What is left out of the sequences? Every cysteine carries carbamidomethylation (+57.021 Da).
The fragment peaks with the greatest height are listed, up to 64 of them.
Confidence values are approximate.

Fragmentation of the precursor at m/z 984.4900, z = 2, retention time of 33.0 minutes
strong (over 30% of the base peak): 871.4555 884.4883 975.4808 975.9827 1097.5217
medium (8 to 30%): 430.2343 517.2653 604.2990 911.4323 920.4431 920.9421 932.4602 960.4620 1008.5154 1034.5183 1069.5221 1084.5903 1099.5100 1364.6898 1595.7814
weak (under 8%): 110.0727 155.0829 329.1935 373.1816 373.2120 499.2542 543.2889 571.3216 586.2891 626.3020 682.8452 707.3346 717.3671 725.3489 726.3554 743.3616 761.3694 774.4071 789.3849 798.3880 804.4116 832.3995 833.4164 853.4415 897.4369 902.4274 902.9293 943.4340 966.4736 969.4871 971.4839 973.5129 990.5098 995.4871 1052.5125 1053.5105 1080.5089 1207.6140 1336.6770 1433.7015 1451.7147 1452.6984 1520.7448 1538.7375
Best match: RSEGLSMAQHPGLSSGPEK (99%)
Formula: C81H134N26O29S | Precursor error: +6.3 ppm | Bond coverage: 13 of 18 | From protein: rRNA methyltransferase 1, mitochondrial (MRM1, Q6IN84) | Taxon: Homo sapiens
Peak assignments:
ion	m/z
imm(H)	110.0727
PG internal	155.0829
b3	373.1816
y3	373.2120
y4	430.2343
y5-H2O	499.2542
y5	517.2653
b5	543.2889
y6-H2O	586.2891
y6	604.2990
b12++	626.3020
b13++	682.8452
y7	717.3671
b14++	726.3554
b7-H2O	743.3616
b7	761.3694
y8	774.4071
b16-H2O++	789.3849
b16++	798.3880
a8	804.4116
b8	832.3995
y9-H2O	853.4415
y9	871.4555
y18-H2O++	897.4369
b18-H2O++	902.4274
b18-NH3++	902.9293
b18++	911.4323
b9-NH3	943.4340
b9	960.4620
prec-H2O++	975.4808
prec-NH3++	975.9827
y10-H2O	990.5098
y10	1008.5154
a10	1069.5221
b10-NH3	1080.5089
b10	1097.5217
y12	1207.6140
b13	1364.6898
b14-H2O	1433.7015
b14	1451.7147
b15-H2O	1520.7448
b15	1538.7375
b16	1595.7814

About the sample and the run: Source organism: Homo sapiens. The technique used to fragment the peptides was HCD.